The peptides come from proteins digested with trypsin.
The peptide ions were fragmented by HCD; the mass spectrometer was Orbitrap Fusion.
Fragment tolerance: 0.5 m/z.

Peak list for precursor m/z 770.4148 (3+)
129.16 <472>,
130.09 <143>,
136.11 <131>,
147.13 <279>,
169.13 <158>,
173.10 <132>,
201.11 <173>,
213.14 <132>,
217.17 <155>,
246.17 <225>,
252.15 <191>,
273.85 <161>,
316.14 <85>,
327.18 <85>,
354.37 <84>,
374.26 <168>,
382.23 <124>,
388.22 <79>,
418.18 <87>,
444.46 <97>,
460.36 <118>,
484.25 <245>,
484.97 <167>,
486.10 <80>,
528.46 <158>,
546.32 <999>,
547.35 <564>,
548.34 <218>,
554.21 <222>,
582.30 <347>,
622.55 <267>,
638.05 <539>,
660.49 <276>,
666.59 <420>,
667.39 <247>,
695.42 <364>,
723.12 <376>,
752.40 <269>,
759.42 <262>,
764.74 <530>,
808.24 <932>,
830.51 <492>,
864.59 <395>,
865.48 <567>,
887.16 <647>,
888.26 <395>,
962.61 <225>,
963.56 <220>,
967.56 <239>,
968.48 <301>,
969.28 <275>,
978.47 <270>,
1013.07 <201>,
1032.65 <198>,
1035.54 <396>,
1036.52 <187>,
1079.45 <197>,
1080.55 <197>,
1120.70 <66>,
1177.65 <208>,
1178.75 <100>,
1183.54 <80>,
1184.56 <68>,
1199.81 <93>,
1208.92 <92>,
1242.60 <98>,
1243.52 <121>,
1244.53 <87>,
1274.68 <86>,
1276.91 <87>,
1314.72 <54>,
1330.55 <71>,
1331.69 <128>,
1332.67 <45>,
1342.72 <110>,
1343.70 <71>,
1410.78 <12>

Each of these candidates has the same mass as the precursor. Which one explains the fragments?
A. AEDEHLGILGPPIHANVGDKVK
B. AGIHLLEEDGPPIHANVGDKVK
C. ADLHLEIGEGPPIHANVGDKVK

Option: A; peptide: AEDEHLGILGPPIHANVGDKVK. Counting the matched b and y ions gives 29 for A, 21 for B and 20 for C.

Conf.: confident
Annotated peaks:
147.13	y1 +K
246.17	y2 +V
374.26	y3 +K
546.32	y5 +GD
273.85	y5 2+
759.42	y7 +NV
830.51	y8 +A
967.56	y9 +H
484.25	y9 2+
1177.65	y11 +PI
1274.68	y12 +P
638.05	y12 2+
1331.69	y13 +G
666.59	y13 2+
723.12	y14 2+ +L
808.24	y16 2+ +GI
864.59	y17 2+ +L
622.55	y18 3+ +H
201.11	b2 +AE
316.14	b3 +D
582.30	b5 +EH
695.42	b6 +L
752.40	b7 +G
865.48	b8 +I
978.47	b9 +L
1035.54	b10 +G
1342.72	b13 +PPI
968.48	b19 2+
1032.65	b20 2+ +K
129.16	y1-H2O
173.10	a2
554.21	a5
764.74	parent-H2O 3+
1036.52	b10 M+1
1178.75	y11 M+1
1332.67	y13 M+1
1343.70	b13 M+1